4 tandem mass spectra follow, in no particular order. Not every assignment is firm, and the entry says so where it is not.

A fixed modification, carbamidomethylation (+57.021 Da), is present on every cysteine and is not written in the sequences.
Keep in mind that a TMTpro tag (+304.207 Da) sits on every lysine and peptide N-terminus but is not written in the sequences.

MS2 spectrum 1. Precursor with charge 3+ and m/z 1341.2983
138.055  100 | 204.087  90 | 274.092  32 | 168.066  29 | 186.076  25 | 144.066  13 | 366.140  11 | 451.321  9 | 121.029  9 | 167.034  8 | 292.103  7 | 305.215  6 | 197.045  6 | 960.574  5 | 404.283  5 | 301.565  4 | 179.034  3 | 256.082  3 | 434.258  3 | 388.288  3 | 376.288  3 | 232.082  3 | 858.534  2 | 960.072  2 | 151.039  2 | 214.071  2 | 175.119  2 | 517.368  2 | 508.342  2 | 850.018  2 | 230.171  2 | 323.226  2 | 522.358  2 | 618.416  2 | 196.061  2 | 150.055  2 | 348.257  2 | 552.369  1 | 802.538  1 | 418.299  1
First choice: VLTLANFTTK with an N-glycan of about 2304 Da, composition not settled, taking the precursor as the M+2 isotope peak
Confidence in the match: 90%
What each peak is: {"138.055": "HexNAc fragment", "144.066": "HexNAc fragment", "168.066": "HexNAc-2H2O", "186.076": "HexNAc-H2O", "204.087": "HexNAc", "274.092": "NeuAc-H2O", "292.103": "NeuAc", "305.215": "whole tag", "366.140": "HexHexNAc", "376.288": "a1", "404.283": "b1", "451.321": "y1", "517.368": "b2", "552.369": "y2", "618.416": "b3", "802.538": "b5", "858.534": "Y0++", "960.072": "Y1++", "960.574": "Y1++ 13C"}

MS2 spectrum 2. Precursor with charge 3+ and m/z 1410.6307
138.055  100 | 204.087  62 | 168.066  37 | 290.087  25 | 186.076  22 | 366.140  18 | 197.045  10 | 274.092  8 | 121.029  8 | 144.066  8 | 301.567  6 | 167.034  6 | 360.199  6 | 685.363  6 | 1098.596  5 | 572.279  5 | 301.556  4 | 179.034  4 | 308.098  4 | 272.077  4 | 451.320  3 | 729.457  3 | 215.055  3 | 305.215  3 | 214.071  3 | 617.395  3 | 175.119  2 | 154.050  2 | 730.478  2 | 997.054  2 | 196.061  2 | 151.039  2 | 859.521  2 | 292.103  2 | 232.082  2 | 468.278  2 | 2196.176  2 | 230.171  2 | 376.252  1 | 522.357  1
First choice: YTGNASALLILPDQGR with an N-glycan of about 2237 Da, composition not settled
Confidence in the match: 90%
What each peak is: {"138.055": "HexNAc fragment", "144.066": "HexNAc fragment", "168.066": "HexNAc-2H2O", "175.119": "y1", "186.076": "HexNAc-H2O", "204.087": "HexNAc", "290.087": "NeuGc-H2O", "305.215": "whole tag", "308.098": "NeuGc", "360.199": "y3", "366.140": "HexHexNAc", "468.278": "b1", "572.279": "y5", "685.363": "y6", "997.054": "Y0++", "1098.596": "Y1++", "2196.176": "Y1"}

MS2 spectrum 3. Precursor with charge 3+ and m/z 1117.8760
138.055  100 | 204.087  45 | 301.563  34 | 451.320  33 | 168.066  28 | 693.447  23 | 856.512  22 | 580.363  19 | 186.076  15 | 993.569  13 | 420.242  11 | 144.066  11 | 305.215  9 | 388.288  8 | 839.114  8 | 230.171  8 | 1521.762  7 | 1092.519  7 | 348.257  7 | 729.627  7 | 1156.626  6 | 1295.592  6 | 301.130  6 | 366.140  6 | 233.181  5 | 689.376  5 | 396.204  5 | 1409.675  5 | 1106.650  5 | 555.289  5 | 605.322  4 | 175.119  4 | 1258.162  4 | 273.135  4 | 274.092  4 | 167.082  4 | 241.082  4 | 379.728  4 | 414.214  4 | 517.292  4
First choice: not identified

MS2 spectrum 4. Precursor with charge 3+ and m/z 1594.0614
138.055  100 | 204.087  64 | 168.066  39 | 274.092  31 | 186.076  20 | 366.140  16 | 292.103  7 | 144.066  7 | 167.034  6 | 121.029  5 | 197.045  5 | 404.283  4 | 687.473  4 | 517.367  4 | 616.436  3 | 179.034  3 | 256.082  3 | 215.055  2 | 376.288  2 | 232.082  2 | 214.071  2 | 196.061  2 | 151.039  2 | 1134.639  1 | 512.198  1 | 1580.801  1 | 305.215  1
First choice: no confident match

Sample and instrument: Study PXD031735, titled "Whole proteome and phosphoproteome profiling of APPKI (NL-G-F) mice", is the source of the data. Sample origin: Mus musculus. Protease: trypsin. The measurements used Q Exactive HF as the mass spectrometer and HCD for fragmentation.